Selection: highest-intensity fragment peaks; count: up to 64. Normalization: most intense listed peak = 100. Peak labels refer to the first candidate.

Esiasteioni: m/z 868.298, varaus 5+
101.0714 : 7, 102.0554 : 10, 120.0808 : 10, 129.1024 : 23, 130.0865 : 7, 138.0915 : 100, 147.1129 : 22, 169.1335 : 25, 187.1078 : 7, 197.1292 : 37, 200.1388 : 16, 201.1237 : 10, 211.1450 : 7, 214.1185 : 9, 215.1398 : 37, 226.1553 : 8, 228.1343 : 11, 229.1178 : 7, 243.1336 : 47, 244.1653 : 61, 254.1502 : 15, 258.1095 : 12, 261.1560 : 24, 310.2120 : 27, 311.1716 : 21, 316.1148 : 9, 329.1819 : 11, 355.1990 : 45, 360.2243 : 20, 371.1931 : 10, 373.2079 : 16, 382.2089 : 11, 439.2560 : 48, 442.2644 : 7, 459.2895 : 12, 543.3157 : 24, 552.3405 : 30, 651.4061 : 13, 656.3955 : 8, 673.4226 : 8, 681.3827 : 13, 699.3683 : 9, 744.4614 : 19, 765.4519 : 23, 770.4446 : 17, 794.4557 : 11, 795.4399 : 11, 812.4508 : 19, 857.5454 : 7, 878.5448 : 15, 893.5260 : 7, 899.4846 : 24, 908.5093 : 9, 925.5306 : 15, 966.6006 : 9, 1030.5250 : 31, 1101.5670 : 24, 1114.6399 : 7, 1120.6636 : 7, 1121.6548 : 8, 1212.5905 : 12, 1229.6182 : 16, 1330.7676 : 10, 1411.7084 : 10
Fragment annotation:
y1+ +K: 147.1129
y2+ +N: 261.1560
y3+ +V: 360.2243
y4+ +V: 459.2895
y6+ +TL: 673.4226
y7+ +A: 744.4614
y8+ +L: 857.5454
y11+ +GEA: 1114.6399
b2+ +IT: 215.1398
b3+ +N: 329.1819
b4+ +I: 442.2644
b6+ +QE: 699.3683
b7+ +I: 812.4508
b8+ +L: 925.5306
b10+ +PV: 1121.6548
y1-H2O+: 129.1024
y1-NH3+: 130.0865
y6-NH3+: 656.3955
b2-H2O+: 197.1292
b3-H2O+: 311.1716
b8-NH3+: 908.5093
internal-GEA: 258.1095
internal-LPV: 310.2120
internal-AED: 316.1148
internal-IQE: 371.1931
internal-PVLE: 439.2560
imm(Q): 101.0714
imm(E): 102.0554
Proposed sequence: ITNIQEILPVLEQVVQQGKPLLLIAEDVEGEALATLVVNK
Probability correct: 0.90
Mods: none; Chemical formula: C196H334N48O61; Monoisotopic mass: 4336.4509 Da; Matched intensity: 39%; Backbone bonds with an ion: 15 of 39; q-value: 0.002; Order taken from the database: I1-T2, Q5-E6, P9-V10, L11-E29, G30-A32, T35-L36

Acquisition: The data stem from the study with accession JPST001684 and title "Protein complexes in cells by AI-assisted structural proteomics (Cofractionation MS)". The sample comes from Bacillus subtilis subsp. subtilis str. 168. Conditions of this sample: strain: 168. Enzyme used for proteolysis: trypsin. Instrument: Q Exactive.